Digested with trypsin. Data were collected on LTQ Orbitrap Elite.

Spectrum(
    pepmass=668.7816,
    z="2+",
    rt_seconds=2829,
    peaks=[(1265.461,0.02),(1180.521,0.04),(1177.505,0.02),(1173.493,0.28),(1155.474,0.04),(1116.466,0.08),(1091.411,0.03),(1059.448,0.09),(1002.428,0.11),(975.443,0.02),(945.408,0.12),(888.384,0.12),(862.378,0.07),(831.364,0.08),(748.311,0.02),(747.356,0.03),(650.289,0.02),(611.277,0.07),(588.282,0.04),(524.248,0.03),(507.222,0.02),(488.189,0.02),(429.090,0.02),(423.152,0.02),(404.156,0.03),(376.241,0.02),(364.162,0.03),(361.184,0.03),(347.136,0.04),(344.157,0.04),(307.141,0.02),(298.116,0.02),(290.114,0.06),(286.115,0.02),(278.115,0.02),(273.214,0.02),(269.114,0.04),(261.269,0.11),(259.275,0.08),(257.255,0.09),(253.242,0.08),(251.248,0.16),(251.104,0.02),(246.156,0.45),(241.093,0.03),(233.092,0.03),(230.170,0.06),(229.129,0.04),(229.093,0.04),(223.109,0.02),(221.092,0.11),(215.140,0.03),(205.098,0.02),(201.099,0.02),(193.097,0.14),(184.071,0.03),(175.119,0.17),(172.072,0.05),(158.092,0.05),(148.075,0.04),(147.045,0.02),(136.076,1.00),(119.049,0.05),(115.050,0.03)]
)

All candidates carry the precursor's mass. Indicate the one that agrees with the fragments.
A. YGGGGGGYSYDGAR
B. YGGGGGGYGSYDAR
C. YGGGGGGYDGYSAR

The answer is B. Counting the matched b and y ions gives 12 for A, 15 for B and 12 for C.

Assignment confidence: 99%
Ion assignments: 115.050: internal GG; 136.076: immonium Y; 158.092: y1-NH3; 172.072: internal GGG; 175.119: y1; 193.097: a2; 221.092: b2; 223.109: internal SY-CO; 229.093: internal GGGG; 229.129: y2-NH3; 233.092: internal SY-H2O; 246.156: y2; 251.104: internal SY; 278.115: b3; 344.157: y3-NH3; 361.184: y3; 423.152: internal GSYD; 488.189: b7-H2O; 507.222: y4-NH3; 524.248: y4; 611.277: y5; 650.289: y6-H2O; 831.364: y7; 888.384: y8; 945.408: y9; 1002.428: y10; 1059.448: y11; 1091.411: b12; 1116.466: y12; 1155.474: y13-H2O; 1173.493: y13